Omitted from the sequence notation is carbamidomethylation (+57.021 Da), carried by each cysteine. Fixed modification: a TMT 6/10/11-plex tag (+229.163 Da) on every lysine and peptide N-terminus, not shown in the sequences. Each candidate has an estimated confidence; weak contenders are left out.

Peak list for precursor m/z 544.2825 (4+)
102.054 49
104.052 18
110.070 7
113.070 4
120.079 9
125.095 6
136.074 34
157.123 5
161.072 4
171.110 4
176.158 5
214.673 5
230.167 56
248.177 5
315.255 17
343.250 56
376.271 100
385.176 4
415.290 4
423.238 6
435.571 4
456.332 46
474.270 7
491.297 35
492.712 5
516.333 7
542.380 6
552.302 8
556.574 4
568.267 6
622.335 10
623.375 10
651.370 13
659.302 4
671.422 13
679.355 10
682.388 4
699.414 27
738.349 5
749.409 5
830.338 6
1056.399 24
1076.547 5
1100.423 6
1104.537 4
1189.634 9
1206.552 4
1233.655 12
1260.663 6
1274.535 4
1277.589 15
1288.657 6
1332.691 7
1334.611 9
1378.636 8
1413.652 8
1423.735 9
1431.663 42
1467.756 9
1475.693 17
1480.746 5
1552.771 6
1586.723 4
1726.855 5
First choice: no confident match
Observed mass: 2173.101 Da

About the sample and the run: Sample source (organism): Nematostella vectensis. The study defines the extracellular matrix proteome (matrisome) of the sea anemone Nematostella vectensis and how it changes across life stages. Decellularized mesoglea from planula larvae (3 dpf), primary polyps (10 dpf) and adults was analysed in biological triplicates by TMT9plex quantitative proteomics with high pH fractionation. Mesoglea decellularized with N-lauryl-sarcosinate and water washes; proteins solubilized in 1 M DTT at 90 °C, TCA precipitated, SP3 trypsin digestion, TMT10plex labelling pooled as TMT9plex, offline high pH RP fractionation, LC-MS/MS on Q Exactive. The digest was prepared with trypsin. Data acquired on Q Exactive.